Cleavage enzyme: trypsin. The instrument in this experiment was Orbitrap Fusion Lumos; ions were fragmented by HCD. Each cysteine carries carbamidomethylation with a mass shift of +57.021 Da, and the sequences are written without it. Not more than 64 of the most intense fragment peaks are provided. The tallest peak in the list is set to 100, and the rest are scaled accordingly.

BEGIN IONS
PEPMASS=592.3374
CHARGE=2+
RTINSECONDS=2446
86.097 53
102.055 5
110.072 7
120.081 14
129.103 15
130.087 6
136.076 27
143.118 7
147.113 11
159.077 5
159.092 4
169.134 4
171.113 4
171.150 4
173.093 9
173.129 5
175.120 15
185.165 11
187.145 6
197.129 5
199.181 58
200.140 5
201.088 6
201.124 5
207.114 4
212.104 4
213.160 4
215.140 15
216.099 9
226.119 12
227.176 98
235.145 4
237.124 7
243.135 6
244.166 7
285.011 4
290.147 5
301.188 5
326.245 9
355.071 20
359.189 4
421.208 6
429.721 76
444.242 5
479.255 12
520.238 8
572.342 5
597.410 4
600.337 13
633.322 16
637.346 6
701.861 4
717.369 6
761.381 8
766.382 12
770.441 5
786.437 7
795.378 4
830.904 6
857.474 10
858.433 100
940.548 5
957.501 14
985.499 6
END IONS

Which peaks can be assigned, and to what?
175.120 [y1], 290.147 [y2], 520.238 [y4], 633.322 [y5], 761.381 [y6], 858.433 [y7], 429.721 [y7(2+)], 957.501 [y8], 479.255 [y8(2+)], 227.176 [b2], 326.245 [b3], 421.208 [y7-NH3(2+)], 199.181 [a2], 169.134 [internal-VP-CO], 185.165 [internal-LV-CO], 187.145 [internal-LT-CO], 197.129 [internal-VP], 213.160 [internal-LV], 215.140 [internal-LT], 226.119 [internal-PQ], 86.097 [immonium L/I], 102.055 [immonium E]

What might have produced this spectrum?
ILVPQLTEDR (0.99)

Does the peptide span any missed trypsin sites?
No site was missed.

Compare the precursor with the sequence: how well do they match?
Compared with the calculated m/z (592.3377), the error amounts to -0.5 ppm.

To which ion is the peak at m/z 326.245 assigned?
That peak, m/z 326.245, is b3: the first 3 residues (ILV), charge 1+.

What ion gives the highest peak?
The peak at m/z 858.433 is the ion y7, which here means the last 7 residues (PQLTEDR), charge 1+.